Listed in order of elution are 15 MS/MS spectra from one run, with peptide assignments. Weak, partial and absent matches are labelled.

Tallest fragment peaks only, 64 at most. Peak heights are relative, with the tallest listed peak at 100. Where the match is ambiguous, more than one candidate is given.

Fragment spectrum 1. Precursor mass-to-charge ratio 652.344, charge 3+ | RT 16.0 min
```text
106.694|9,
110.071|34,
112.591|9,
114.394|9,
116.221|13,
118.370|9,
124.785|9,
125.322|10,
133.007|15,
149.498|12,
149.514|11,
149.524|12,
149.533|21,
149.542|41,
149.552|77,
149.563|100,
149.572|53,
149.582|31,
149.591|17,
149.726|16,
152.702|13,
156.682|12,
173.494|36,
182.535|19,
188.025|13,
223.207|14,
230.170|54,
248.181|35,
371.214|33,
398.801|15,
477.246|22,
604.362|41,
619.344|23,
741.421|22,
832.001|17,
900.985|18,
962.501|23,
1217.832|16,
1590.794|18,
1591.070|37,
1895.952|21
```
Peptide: (tmt)-HQVAC(cam)QM(ox)LHGGGGK(tmt) selected as M+1
Confidence: tentative, 60%
Matched peaks: tag ion at 230.170 | y5 at 604.362 | imm. H at 110.071 | y6^2 at 371.214 | y6 at 741.421 | b6^2 at 477.246

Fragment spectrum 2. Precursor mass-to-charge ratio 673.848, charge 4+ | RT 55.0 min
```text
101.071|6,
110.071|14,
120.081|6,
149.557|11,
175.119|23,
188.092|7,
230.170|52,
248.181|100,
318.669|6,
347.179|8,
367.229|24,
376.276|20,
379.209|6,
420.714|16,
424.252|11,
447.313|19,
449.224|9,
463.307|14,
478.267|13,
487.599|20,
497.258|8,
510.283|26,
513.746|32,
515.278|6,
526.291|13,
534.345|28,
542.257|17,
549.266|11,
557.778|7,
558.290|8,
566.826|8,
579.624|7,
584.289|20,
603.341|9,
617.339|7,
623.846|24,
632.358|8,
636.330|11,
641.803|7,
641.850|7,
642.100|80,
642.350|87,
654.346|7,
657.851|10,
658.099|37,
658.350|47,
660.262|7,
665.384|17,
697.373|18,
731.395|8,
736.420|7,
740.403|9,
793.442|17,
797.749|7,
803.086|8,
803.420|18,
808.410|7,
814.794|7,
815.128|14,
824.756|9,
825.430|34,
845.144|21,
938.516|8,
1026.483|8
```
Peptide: (tmt)-HGDPGDAAQQEAK(tmt)HREAEMR selected as M+1
Confidence: speculative, 30%
Other possibilities: (tmt)-HPGDFGADAQGAM(ox)SK(tmt)ALELFR, speculative, 15%
Matched peaks for the first candidate: tag ion at 230.170 | b1 at 367.229 | y1 at 175.119 | imm. H at 110.071 | b2 at 424.252 | b4 at 636.330 | b5^2 at 347.179 | imm. Q at 101.071 | b4^2 at 318.669

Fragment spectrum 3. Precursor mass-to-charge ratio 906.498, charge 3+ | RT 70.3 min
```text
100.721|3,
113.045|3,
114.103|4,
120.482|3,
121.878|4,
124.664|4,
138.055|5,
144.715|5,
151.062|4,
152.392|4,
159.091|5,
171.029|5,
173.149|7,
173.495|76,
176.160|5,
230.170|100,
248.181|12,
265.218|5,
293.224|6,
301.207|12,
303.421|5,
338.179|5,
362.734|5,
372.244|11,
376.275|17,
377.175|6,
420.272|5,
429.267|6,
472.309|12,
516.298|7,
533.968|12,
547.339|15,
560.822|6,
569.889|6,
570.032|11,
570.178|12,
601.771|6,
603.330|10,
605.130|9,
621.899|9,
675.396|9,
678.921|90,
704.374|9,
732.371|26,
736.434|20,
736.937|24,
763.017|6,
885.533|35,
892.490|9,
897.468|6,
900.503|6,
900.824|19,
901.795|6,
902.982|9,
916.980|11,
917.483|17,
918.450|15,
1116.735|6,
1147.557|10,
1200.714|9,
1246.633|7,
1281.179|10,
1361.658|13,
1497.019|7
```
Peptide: (tmt)-AAGSSEWQTVN(deam)NK(tmt)PIQGNK(tmt)
Confidence: good, 95%
Other possibilities: (tmt)-AAGSSEWQTVNN(deam)K(tmt)PIQGNK(tmt), speculative, 5%
PTMs: a TMT 6/10/11-plex tag on the N-terminus, deamidation on N11, a TMT 6/10/11-plex tag on K13 and a TMT 6/10/11-plex tag on K19 | Elemental formula: C110[13C]12H196N29[15N]3O37
Matched peaks for the first candidate: tag ion at 230.170 | y8^2 at 678.921 | y6 at 885.533 | b6 at 732.371 | y9^2 13C at 736.937 | y9^2 at 736.434 | precursor-NH3^3 at 900.824 | y1 at 376.275 | b13^2 13C at 917.483 | y3 at 547.339 | b7 at 918.450 | b11 at 1361.658 | y2-H2O at 472.309 | b1 at 301.207 | b13^2 at 916.980 | b2 at 372.244 | b5 at 603.330 | b9 at 1147.557 | a6 at 704.374 | y7^2 at 621.899 | y4 at 675.396 | b10 at 1246.633 | b4 at 516.298 | precursor-H2O^3 at 900.503 | b3 at 429.267 | imm. W at 159.091

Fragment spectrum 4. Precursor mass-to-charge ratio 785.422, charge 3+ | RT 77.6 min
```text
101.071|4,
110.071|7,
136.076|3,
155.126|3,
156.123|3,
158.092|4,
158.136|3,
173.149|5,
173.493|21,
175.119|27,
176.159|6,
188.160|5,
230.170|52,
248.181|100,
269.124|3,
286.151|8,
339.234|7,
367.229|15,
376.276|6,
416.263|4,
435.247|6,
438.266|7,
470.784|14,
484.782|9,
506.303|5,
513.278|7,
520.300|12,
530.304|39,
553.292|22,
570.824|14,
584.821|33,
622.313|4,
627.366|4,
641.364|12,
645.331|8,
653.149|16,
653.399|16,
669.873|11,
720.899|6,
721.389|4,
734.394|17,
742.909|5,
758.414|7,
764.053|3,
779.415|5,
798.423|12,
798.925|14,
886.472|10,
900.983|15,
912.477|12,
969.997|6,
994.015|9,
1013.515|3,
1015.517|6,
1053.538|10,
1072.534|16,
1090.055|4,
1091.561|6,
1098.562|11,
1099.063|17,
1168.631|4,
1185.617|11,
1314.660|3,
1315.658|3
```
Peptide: (tmt)-HAMK(tmt)QAVMEMM(ox)SQK(tmt) selected as M+1
Confidence: speculative, 15%
Other possibilities: (tmt)-HAMK(tmt)QAVMEM(ox)MSQK(tmt) selected as M+1, speculative, 15%
Matched peaks for the first candidate: tag ion at 230.170 | b9-NH3^2 at 734.394 | b1 at 367.229 | b8-NH3^2 at 669.873 | y13^2 at 994.015 | imm. H at 110.071 | a1 at 339.234 | b2 at 438.266 | y1 at 376.276 | b9^2 at 742.909 | precursor-NH3^3 at 779.415 | imm. Q at 101.071

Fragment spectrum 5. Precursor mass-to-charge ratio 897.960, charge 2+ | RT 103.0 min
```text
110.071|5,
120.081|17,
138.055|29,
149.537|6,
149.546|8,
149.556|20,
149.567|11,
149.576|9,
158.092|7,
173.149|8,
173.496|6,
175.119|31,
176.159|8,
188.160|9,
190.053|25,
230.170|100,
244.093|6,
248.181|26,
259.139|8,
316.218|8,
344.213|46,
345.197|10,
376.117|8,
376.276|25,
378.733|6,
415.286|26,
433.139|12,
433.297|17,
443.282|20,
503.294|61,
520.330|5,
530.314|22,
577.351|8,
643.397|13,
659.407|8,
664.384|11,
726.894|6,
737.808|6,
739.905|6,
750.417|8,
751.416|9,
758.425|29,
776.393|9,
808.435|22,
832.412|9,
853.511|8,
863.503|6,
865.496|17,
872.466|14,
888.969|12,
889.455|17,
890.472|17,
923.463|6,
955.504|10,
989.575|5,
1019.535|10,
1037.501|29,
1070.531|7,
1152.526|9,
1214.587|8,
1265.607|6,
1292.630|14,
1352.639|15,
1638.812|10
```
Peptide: (tmt)-NVSLN(deam)NFSADQVTR
Confidence: firm, 99%
PTMs: a TMT 6/10/11-plex tag on the N-terminus and deamidation on N5 | Elemental formula: C73[13C]4H124N21[15N]O27
Matched peaks: tag ion at 230.170 | y4 at 503.294 | b1 at 344.213 | y1 at 175.119 | y9 at 1037.501 | b5 at 758.425 | a2 at 415.286 | b3 at 530.314 | b2 at 443.282 | precursor-NH3^2 at 889.455 | imm. F at 120.081 | y12 at 1352.639 | b10 at 1292.630 | b6 at 872.466 | b4 at 643.397 | b7 at 1019.535 | y7 at 776.393 | y10 at 1152.526 | y2-NH3 at 259.139 | a1 at 316.218 | y1-NH3 at 158.092 | int(DQ) at 244.093 | y11 at 1265.607 | y8 at 923.463

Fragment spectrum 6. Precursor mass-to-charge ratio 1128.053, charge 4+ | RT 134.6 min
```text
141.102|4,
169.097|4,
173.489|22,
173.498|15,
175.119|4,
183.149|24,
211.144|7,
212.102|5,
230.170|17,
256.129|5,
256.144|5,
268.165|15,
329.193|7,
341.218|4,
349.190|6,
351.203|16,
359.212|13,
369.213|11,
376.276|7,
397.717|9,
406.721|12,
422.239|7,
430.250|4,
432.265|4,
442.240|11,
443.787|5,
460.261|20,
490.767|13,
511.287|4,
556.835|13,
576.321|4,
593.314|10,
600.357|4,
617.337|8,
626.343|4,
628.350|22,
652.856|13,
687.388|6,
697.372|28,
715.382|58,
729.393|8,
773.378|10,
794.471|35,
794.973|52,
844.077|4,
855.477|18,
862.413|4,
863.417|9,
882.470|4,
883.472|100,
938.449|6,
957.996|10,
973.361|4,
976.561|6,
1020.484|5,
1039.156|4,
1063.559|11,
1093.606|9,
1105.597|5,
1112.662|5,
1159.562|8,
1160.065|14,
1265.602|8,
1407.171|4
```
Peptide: (tmt)-ETPASPAPIGTAAGGTSPWPDSNSDRWDSEEPELSK(tmt)PGR selected as M+1
Confidence: good, 90%
PTMs: a TMT 6/10/11-plex tag on the N-terminus and a TMT 6/10/11-plex tag on K36 | Elemental formula: C189[13C]8H301N51[15N]2O68
Matched peaks: b7 at 883.472 | b5 at 715.382 | b5-H2O at 697.372 | int(PI-CO) at 183.149 | b4 at 628.350 | b2 at 460.261 | a7 at 855.477 | tag ion at 230.170 | int(PIG) at 268.165 | y18^2 13C at 1160.065 | b1 at 359.212 | y8^2 at 556.835 | int(PIGT) at 369.213 | y18^3 at 773.378 | y14^2 at 957.996 | b9 at 1093.606 | y18^2 at 1159.562 | y20^2 at 1265.602 | y11^2 at 729.393 | y3 at 329.193 | int(PI) at 211.144 | y22^3 at 938.449 | a5 at 687.388 | y8 at 1112.662 | y6^2 at 443.787 | int(PAS) at 256.129 | y22^2 at 1407.171 | int(PIGTAA) at 511.287 | a4 at 600.357 | a2 at 432.265 | y26^3 at 1039.156 | y1 at 175.119 | int(PA-CO) at 141.102 | int(PA) at 169.097 | y20^3 at 844.077

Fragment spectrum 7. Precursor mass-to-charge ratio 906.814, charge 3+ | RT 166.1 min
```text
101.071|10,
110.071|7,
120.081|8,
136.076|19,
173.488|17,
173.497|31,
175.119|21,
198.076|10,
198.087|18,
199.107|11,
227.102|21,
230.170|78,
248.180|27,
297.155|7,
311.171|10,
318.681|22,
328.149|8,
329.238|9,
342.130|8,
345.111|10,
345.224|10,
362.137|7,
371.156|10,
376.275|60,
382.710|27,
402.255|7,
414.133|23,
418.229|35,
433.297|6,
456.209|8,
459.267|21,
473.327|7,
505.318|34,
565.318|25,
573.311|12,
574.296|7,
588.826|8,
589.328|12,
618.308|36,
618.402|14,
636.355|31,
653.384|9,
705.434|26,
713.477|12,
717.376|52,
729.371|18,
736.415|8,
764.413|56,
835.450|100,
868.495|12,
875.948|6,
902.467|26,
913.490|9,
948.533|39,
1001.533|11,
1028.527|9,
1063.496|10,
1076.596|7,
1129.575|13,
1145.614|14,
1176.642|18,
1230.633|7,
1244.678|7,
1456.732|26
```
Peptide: (tmt)-ATYAQALQSVPETQVSQLDNGLR
Confidence: firm, 99%
PTMs: a TMT 6/10/11-plex tag on the N-terminus | Elemental formula: C114[13C]4H193N32[15N]O40
Matched peaks: b6 at 835.450 | tag ion at 230.170 | b5 at 764.413 | b7 at 948.533 | b4 at 636.355 | y8 at 902.467 | y13 at 1456.732 | b3 at 565.318 | y1 at 175.119 | y4 at 459.267 | imm. Y at 136.076 | b9-H2O at 1145.614 | y9 at 1001.533 | y3 at 345.224 | imm. Q at 101.071 | a5 at 736.415 | int(PETQ) at 456.209 | int(PET) at 328.149 | y5 at 574.296 | y11 at 1230.633 | b10-H2O at 1244.678 | b2 at 402.255 | b8 at 1076.596

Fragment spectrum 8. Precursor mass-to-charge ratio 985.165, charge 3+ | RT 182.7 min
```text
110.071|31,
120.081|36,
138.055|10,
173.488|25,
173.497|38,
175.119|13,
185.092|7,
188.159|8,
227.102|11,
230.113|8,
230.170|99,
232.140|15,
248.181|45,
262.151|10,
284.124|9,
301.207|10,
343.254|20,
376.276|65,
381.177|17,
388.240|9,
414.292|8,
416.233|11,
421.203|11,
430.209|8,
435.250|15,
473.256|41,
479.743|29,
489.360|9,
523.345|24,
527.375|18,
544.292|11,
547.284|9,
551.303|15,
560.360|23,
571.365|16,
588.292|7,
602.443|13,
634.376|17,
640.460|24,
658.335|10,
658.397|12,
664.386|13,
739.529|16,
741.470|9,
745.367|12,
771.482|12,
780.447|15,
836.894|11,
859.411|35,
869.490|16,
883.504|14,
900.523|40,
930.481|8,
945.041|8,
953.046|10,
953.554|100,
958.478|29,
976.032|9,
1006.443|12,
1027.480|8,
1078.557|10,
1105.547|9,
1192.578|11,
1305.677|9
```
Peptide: (tmt)-LLDSLEPPGEPGPSTNITENDTVDGR selected as M+1
Confidence: good, 90%
PTMs: a TMT 6/10/11-plex tag on the N-terminus | Elemental formula: C122[13C]4H203N32[15N]O48
Matched peaks: tag ion at 230.170 | b6 at 900.523 | b1 at 343.254 | b3 at 571.365 | y2 at 232.140 | y1 at 175.119 | y9 at 1006.443 | b4 at 658.397 | b5 at 771.482 | y16^2 at 836.894 | y5 at 547.284

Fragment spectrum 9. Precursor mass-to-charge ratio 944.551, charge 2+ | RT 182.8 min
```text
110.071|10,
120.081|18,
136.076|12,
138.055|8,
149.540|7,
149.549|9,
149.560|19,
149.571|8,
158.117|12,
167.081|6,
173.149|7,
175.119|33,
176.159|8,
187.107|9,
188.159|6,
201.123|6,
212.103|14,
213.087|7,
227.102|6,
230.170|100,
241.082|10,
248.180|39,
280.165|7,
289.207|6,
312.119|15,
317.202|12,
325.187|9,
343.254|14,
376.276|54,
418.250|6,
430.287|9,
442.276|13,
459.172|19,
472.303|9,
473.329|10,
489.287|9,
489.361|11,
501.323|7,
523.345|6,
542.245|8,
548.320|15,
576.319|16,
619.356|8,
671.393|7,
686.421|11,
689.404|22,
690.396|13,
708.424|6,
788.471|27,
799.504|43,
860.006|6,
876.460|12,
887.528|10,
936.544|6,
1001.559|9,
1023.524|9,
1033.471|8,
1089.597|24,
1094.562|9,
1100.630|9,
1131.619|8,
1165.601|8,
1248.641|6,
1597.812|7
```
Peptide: (tmt)-STASLVVSDIPTVLTR
Confidence: firm, 99%
PTMs: a TMT 6/10/11-plex tag on the N-terminus | Elemental formula: C80[13C]4H147N20[15N]O27
Matched peaks: tag ion at 230.170 | y7 at 799.504 | y1 at 175.119 | b6 at 788.471 | b9 at 1089.597 | b5 at 689.404 | b4 at 576.319 | a4 at 548.320 | b1 at 317.202 | y6 at 686.421 | y9 at 1001.559 | y10 at 1100.630 | b3 at 489.287 | b5-H2O at 671.393 | a1 at 289.207 | b2 at 418.250

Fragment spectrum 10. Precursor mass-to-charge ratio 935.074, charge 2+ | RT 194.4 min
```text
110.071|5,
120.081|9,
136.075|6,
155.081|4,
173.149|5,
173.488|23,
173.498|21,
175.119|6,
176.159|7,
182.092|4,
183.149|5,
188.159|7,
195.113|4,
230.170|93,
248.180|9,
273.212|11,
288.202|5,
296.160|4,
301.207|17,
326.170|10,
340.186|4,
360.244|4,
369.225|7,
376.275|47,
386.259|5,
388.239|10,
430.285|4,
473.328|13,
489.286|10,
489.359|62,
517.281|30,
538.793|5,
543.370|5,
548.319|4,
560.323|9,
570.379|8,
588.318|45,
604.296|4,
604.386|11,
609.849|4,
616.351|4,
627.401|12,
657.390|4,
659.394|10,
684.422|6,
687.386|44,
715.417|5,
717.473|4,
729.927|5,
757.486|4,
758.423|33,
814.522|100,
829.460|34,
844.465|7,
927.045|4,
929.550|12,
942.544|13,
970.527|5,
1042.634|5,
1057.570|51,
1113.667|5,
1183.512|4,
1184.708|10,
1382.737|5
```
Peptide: (tmt)-SLLVNPALFPNPK(tmt) selected as M+1
Confidence: speculative, 30%
Matched peaks: tag ion at 230.170 | y1 at 376.275 | y2 at 473.328 | imm. F at 120.081 | y4 at 684.422 | b3 at 543.370 | b2 at 430.285 | y8-NH3^2 at 548.319

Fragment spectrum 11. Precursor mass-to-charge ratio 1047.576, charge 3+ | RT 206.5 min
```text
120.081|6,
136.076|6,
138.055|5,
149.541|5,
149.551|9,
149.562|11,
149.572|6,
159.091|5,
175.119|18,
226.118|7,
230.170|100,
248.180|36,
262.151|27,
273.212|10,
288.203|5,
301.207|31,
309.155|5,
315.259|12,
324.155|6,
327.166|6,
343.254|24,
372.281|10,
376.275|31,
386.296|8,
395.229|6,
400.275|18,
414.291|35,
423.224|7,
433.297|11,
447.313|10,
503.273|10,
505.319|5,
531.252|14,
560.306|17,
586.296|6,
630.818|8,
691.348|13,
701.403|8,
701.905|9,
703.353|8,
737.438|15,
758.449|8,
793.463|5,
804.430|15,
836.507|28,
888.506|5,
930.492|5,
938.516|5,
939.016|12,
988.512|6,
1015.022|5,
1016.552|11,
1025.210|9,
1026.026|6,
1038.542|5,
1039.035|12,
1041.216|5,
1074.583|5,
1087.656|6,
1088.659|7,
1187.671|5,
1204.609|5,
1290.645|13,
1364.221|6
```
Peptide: (tmt)-LAPPEVPQTYQDTALVLWK(tmt)PGDSR selected as M+1
Confidence: good, 85%
PTMs: a TMT 6/10/11-plex tag on the N-terminus and a TMT 6/10/11-plex tag on K19 | Elemental formula: C138[13C]8H229N33[15N]2O41
Matched peaks: tag ion at 230.170 | b2 at 414.291 | b6 at 836.507 | y2 at 262.151 | b1 at 343.254 | y1 at 175.119 | b5 at 737.438 | y5 at 531.252 | a1 at 315.259 | a2 at 386.296 | int(PPEV) at 423.224 | int(PQT) at 327.166 | imm. Y at 136.076 | int(PPE) at 324.155 | y7 at 1074.583 | y6 at 888.506 | int(PQT-H2O) at 309.155 | y8 at 1187.671 | imm. W at 159.091

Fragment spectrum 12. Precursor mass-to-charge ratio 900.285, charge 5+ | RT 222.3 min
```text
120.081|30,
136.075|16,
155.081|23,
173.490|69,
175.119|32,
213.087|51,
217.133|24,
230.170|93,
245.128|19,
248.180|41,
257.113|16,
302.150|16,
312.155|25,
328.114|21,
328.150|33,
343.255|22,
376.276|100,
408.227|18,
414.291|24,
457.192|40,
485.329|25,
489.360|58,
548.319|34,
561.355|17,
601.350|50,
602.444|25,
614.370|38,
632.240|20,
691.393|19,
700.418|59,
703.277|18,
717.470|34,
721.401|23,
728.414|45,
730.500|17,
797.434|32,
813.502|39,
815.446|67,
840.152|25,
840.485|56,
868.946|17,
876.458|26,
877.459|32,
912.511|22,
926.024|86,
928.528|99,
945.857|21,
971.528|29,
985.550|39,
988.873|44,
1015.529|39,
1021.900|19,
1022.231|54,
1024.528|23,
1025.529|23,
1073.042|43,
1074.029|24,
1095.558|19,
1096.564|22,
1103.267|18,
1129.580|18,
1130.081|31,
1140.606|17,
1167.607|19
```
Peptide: (tmt)-IAAENSIGM(ox)GPFVETTDALVIRDPITVPERPEDLEVK(tmt) selected as M+1
Confidence: fair, 65%
Other possibilities: (tmt)-IAAENSIGMGP(ox)FVETTDALVIRDPITVPERPEDLEVK(tmt) selected as M+1, speculative, 15%
Matched peaks for the first candidate: y1 at 376.276 | b7 at 928.528 | tag ion at 230.170 | y14^2 at 926.024 | b6 at 815.446 | a5 at 700.418 | y20^3 13C at 840.485 | y25^3 13C at 1022.231 | b5 at 728.414 | y24^3 at 988.873 | b8 at 985.550 | b4 at 614.370 | y4 at 717.470 | b6-H2O at 797.434 | imm. F at 120.081 | b3 at 485.329 | y20^3 at 840.152 | b2 at 414.291 | b1 at 343.255 | y23^3 at 945.857 | y25^3 at 1021.900 | y27^3 at 1103.267 | int(GPF) at 302.150

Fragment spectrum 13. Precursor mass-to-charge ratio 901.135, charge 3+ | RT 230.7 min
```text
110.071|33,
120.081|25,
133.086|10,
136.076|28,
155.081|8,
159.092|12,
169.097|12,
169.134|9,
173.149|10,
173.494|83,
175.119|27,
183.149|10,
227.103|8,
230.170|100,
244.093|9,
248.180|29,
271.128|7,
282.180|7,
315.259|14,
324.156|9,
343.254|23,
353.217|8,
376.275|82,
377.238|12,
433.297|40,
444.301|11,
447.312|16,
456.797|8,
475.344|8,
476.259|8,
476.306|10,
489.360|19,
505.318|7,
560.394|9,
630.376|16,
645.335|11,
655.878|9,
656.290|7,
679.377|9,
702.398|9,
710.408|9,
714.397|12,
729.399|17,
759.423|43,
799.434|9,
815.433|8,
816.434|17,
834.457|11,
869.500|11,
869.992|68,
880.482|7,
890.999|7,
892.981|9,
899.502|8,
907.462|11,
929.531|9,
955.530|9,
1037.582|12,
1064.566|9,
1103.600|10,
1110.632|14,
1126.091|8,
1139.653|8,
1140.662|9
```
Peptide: (tmt)-LTWEPPEYDGGSPILHYVLER selected as M+1
Confidence: good, 90%
PTMs: a TMT 6/10/11-plex tag on the N-terminus | Elemental formula: C123[13C]4H187N28[15N]O36
Matched peaks: tag ion at 230.170 | b4 at 759.423 | imm. H at 110.071 | imm. Y at 136.076 | y1 at 175.119 | b1 at 343.254 | y6 at 816.434 | b3 at 630.376 | a1 at 315.259 | imm. W at 159.092 | b2 at 444.301 | int(EPP) at 324.156 | y9 13C at 1140.662 | b7-H2O at 1064.566 | y5 at 679.377 | y9 at 1139.653

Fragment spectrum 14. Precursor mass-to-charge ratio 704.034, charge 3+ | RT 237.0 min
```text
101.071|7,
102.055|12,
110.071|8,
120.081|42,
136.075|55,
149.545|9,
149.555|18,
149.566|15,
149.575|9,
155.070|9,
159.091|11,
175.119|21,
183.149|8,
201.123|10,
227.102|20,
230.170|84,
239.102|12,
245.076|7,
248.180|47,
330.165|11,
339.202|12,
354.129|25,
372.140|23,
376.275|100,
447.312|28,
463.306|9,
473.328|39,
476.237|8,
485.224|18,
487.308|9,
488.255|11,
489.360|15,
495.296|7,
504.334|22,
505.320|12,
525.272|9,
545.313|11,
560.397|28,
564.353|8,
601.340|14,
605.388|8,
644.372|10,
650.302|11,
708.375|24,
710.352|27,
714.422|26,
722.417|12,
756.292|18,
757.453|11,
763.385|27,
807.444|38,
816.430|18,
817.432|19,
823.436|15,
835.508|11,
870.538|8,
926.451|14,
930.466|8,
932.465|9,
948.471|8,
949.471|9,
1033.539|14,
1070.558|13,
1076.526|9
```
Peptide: (tmt)-MDSSLYLGYQYVTALR selected as M+1
Confidence: fair, 75%
Matched peaks: tag ion at 230.170 | imm. Y at 136.075 | b5 at 763.385 | y1 at 175.119 | y14^2 at 817.432 | b6 at 926.451 | y9 at 1070.558 | y6 at 722.417 | b4 at 650.302 | b2 at 476.237 | imm. Q at 101.071

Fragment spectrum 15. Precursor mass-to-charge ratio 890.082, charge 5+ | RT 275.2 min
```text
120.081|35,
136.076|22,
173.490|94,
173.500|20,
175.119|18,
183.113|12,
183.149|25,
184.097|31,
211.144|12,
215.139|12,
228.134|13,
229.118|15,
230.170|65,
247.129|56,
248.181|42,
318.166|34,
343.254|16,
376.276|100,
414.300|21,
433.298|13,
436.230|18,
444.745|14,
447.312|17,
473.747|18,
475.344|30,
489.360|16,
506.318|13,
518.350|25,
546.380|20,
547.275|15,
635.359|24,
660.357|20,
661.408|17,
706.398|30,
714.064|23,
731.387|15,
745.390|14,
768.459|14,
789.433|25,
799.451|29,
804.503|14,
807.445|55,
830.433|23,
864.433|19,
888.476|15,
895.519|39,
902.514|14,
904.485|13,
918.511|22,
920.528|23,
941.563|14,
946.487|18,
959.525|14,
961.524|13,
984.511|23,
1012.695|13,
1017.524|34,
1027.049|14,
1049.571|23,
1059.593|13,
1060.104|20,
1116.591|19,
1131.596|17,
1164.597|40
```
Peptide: (tmt)-TWQTAATSLSASNLIYPIFVTDGPDDK(tmt)QPVASLPGVAR selected as M+1
Confidence: tentative, 50%
Other possibilities: (tmt)-PGSTM(ox)PVRPTTNTFTTVIPATLTIRSTVPQSQSQQTK(tmt), speculative, 15%
Matched peaks for the first candidate: tag ion at 230.170 | imm. F at 120.081 | y18-H2O^2 at 1017.524 | imm. Y at 136.076 | y16^2 at 918.511 | y1 at 175.119 | b6 at 888.476

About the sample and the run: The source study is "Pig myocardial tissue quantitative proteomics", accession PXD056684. Organism: Sus scrofa domesticus. Sample details: strain: Large White; material: myocardial tissue. Proteins were subjected to digestion with trypsin. The mass spectrometer used was Orbitrap Fusion, with HCD as the fragmentation method.